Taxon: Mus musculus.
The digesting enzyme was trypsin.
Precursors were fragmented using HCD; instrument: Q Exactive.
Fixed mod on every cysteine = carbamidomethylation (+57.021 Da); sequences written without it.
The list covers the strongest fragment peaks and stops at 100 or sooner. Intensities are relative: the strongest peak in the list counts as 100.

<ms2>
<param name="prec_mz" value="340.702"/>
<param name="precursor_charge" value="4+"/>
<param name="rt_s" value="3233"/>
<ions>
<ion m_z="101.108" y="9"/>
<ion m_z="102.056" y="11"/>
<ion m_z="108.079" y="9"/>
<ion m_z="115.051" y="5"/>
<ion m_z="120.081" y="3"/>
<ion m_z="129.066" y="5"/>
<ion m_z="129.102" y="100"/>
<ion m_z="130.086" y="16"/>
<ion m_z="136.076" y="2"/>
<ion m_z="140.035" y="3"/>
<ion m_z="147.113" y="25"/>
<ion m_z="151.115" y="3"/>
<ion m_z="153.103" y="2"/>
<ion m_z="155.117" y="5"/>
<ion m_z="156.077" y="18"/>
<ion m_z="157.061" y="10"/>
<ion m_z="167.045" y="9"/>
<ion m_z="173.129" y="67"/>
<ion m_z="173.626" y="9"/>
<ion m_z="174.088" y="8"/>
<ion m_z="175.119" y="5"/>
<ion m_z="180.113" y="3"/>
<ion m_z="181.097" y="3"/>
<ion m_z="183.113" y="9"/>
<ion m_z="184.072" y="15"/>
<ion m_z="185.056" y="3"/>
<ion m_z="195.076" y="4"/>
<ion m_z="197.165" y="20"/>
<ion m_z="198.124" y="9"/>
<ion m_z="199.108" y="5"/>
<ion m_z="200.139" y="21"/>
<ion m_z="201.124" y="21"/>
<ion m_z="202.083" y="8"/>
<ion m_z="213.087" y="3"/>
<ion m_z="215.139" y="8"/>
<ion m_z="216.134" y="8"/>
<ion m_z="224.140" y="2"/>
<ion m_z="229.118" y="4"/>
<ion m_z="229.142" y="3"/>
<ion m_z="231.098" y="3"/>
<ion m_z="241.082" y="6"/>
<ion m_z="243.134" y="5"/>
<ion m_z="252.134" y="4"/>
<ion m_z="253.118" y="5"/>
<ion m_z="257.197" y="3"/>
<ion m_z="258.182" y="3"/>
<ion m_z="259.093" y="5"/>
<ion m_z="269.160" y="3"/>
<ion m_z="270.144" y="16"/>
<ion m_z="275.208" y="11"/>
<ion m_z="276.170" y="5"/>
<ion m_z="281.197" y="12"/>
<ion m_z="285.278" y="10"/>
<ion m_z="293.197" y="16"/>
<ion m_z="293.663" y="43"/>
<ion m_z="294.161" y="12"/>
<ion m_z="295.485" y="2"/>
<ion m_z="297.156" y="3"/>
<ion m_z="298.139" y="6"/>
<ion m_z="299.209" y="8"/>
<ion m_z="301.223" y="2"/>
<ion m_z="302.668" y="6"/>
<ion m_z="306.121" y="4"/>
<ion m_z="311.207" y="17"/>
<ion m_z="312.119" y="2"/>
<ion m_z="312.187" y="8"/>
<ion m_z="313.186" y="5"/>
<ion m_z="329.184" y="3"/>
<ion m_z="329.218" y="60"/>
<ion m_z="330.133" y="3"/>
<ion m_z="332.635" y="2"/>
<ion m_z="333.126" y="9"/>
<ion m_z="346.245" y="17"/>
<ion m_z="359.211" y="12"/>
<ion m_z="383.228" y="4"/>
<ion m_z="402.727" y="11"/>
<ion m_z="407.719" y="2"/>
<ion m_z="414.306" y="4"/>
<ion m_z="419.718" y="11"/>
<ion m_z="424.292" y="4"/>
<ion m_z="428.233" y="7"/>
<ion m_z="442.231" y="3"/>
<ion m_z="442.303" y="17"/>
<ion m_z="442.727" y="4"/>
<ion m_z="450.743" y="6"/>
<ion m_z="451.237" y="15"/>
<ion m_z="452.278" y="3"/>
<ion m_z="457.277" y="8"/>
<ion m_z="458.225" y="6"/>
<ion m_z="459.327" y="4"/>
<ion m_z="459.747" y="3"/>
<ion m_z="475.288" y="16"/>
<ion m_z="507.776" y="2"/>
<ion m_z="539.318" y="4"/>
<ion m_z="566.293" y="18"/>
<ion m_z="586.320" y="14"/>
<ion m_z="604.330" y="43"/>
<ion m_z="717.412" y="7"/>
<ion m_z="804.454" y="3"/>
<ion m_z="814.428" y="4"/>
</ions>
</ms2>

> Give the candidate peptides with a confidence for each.
KSLLNSLEEAKK
Reliability: 99%
Lower-ranked matches: n/a

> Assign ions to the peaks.
147.113 y1+
275.208 y2+
346.245 y3+
173.626 y3++
475.288 y4+
604.330 y5+
302.668 y5++
717.412 y6+
359.211 y6++
804.454 y7+
402.727 y7++
459.747 y8++
216.134 b2+
329.218 b3+
442.303 b4+
507.776 b9++
129.102 y1-H2O+
130.086 y1-NH3+
257.197 y2-H2O+
258.182 y2-NH3+
457.277 y4-H2O+
229.142 y4-H2O++
586.320 y5-H2O+
293.663 y5-H2O++
450.743 y8-H2O++
451.237 y8-NH3++
198.124 b2-H2O+
199.108 b2-NH3+
311.207 b3-H2O+
424.292 b4-H2O+
539.318 b5-NH3+
313.186 b6-H2O++
101.108 a1+
301.223 a3+
414.306 a4+
173.129 int. SL-CO
174.088 int. NS-CO
183.113 int. SL-H2O
184.072 int. NS-H2O
200.139 int. AK
201.124 int. SL
202.083 int. NS
215.139 int. LE-CO
231.098 int. EE-CO
241.082 int. EE-H2O
243.134 int. LE
259.093 int. EE
329.184 int. EAK
458.225 int. EEAK
102.056 imm(E)

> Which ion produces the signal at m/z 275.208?
mz=275.208; ion=y2+; description=the last 2 residues (KK), charge 1+